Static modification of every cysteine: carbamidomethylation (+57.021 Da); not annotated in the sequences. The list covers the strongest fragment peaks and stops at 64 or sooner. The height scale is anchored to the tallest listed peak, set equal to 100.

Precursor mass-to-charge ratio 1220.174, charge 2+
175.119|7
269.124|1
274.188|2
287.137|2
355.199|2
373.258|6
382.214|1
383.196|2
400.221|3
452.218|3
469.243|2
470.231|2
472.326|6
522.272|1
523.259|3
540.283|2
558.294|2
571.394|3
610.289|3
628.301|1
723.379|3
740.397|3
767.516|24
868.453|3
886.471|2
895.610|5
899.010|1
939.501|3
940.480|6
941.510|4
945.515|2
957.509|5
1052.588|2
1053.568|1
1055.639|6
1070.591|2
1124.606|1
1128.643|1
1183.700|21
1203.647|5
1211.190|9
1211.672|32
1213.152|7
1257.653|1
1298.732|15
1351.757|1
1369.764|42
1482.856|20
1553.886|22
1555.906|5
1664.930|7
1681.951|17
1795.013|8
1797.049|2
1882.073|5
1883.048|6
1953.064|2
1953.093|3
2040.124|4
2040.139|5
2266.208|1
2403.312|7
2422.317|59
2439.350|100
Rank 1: QGTLSASLQAIADQCKPVVVVVR
Certainty: 99%
Explained intensity: 77%; Cleavages seen: 19 of 22; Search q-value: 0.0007; From protein: Phage tail sheath protein (HWQ14_08380, A0A7H8UCX9); Protein positions: 63-85; Species: Enterobacter cloacae
Fragment ions: 175.119 = y1; 269.124 = b3-H2O; 274.188 = y2; 287.137 = b3; 373.258 = y3; 382.214 = b4-H2O; 383.196 = b4-NH3; 400.221 = b4; 469.243 = b5-H2O; 470.231 = b5-NH3; 472.326 = y4; 540.283 = b6-H2O; 558.294 = b6; 571.394 = y5; 628.301 = b7-NH3; 740.397 = b8-H2O; 767.516 = y7; 868.453 = b9-H2O; 886.471 = b9; 895.610 = y8; 939.501 = b10-H2O; 940.480 = b10-NH3; 957.509 = b10; 1052.588 = b11-H2O; 1053.568 = b11-NH3; 1055.639 = y9; 1070.591 = b11; 1124.606 = b12-NH3; 1183.700 = y10; 1211.190 = p-H2O++; 1211.672 = p-NH3++; 1298.732 = y11; 1351.757 = y12-H2O; 1369.764 = y12; 1482.856 = y13; 1553.886 = y14; 1664.930 = y15-NH3; 1681.951 = y15; 1795.013 = y16; 1882.073 = y17; 1953.093 = y18; 2040.124 = y19; 2439.350 = p

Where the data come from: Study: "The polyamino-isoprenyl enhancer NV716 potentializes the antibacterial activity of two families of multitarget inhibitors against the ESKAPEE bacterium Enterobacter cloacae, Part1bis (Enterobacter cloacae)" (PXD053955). The sample was taken from Enterobacter cloacae. enzyme=trypsin. Data were collected on Q Exactive Plus. Note that fragments of known charge are reported as if singly charged.